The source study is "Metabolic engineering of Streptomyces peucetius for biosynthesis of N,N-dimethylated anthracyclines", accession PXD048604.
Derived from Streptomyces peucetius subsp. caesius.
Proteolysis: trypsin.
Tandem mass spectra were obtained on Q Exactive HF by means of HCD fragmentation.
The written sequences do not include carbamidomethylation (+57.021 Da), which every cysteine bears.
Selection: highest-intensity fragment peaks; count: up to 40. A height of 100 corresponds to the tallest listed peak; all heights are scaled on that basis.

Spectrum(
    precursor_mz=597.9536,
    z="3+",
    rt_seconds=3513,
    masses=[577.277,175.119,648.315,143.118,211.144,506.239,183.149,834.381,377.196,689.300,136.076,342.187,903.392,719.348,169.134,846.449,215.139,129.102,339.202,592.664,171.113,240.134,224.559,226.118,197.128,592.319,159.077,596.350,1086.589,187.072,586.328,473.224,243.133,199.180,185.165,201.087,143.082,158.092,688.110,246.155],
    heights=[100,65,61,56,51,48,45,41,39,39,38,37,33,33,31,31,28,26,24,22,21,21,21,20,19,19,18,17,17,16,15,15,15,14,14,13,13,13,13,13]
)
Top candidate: AVPLMMTDVDAAAEMAR - 0.99
PTMs: none | Elemental formula: C74H126N20O25S3 | Theoretical neutral mass: 1790.8365 Da | Mass error: +1.4 ppm | Explained intensity: 67% | Bond coverage: 9 of 16 | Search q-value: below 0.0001 | Measured neutral mass: 1790.839 Da | Stretches of unproven order: A1-V2, P3-V9
Matched peaks:
internal-AA: 143.082
a2: 143.118
y1-NH3: 158.092
internal-DA-CO: 159.077
internal-VP-CO: 169.134
b2: 171.113
y1: 175.119
internal-PL-CO: 183.149
internal-DA: 187.072
internal-VP: 197.128
internal-AE: 201.087
internal-PL: 211.144
y2: 246.155
internal-PLM: 342.187
y3: 377.196
internal-PLMM: 473.224
y4: 506.239
y5: 577.277
y6: 648.315
internal-PLMMTD: 689.300
y7: 719.348
y8: 834.381